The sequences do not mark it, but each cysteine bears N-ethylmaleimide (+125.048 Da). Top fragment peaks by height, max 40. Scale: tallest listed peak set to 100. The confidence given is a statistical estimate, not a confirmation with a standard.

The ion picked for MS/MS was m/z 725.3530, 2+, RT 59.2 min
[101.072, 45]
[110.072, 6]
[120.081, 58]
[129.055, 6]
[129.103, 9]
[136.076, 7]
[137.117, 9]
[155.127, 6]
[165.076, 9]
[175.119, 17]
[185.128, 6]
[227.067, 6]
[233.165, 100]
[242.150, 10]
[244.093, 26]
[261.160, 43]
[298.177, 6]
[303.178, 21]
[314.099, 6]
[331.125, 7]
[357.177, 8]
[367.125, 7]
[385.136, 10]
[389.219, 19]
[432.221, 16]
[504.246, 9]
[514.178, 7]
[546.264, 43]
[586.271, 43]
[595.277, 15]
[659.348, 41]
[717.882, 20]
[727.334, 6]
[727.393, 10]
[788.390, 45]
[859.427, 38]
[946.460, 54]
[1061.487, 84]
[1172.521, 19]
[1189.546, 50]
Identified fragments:
101.07	imm(Q)
120.08	imm(F)
175.12	y(1)
233.17	a(2)
242.15	int LQ
244.09	int QD
261.16	b(2)
303.18	y(2)
331.13	int QDS
357.18	int LQD
389.22	b(3)
432.22	y(3)
504.25	b(4)
546.26	y(4)
586.27	y(10)-H2O++
595.28	y(10)++
659.35	y(5)
788.39	y(6)
859.43	y(7)
946.46	y(8)
1061.49	y(9)
1172.52	y(10)-NH3
1189.55	y(10)
Suggested sequence: FLQDSAELNEQR
Probability: 99%
Calculated monoisotopic mass: 1448.6896 Da
Precursor mass error: +1.3 ppm
Matched intensity: 86%
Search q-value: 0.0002
Source protein: Conserved oligomeric Golgi complex subunit 8 (Cog8, Q9VKH0)
Location: 115-126
Species: Drosophila melanogaster
Order not shown by the fragments: F1-L2

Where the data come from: Taxonomy: Drosophila melanogaster. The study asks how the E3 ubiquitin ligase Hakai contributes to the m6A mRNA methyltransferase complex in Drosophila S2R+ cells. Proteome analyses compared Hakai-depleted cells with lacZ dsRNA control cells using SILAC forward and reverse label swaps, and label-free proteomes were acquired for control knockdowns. Recorded for this sample: strain: S2R+; material: cells; silac mix: Hakai knockdown (heavy) vs lacZ control knockdown (light), forward. Digestion enzyme: trypsin. The fragmentation method was HCD, and the measurements were made on Q Exactive Plus.